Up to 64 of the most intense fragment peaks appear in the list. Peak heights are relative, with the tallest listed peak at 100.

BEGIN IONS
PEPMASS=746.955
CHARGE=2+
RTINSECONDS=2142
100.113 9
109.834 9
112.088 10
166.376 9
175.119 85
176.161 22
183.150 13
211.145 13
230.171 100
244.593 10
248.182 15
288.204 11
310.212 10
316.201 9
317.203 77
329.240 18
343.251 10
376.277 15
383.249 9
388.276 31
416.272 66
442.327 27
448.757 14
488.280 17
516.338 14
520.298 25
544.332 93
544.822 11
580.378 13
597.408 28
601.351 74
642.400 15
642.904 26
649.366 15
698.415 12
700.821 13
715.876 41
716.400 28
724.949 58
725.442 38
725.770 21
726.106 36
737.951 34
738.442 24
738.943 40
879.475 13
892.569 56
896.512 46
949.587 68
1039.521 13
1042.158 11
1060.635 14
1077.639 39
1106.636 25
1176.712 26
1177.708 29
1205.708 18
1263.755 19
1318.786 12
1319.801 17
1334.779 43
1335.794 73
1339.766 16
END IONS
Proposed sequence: (+229.16)-SVQGPPTPLVLR 0.99
Mods: a TMT 6/10/11-plex tag on the N-terminus
Elemental formula: C65[13C]4H118N17[15N]O18
Calculated mass: 1491.8976 Da
Explained intensity: 60%
Backbone bonds with an ion: 9 of 11
Organism: Mus musculus
Neutral mass: 1491.895 Da
Order not shown by the fragments: P6-T7, P8-L9
Matched peaks: 175.119 = y1 | 288.204 = y2 | 597.408 = y5 | 892.569 = y8 | 949.587 = y9 | 1077.639 = y10 | 1176.712 = y11 | 317.203 = b1 | 416.272 = b2 | 544.332 = b3 | 601.351 = b4 | 698.415 = b5 | 896.512 = b7 | 1106.636 = b9 | 1205.708 = b10 | 1318.786 = b11 | 580.378 = y5-NH3 | 1060.635 = y10-NH3 | 879.475 = b7-NH3 | 388.276 = a2 | 516.338 = a3 | 737.951 = precursor-H2O²⁺ | 738.442 = precursor-NH3²⁺ | 183.150 = int PL-CO | 211.145 = int PL | 310.212 = int PLV | 112.088 = Imm-R-NH3 | 230.171 = tag ion | 738.943 = precursor-NH3²⁺ isotope | 1177.708 = y11 isotope

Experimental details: The analysed material came from Mus musculus. Experimental condition: material: brain; tmt mix: wobbler and wild type; fraction: 12. Digestion protease: trypsin. MS/MS acquired on Q Exactive.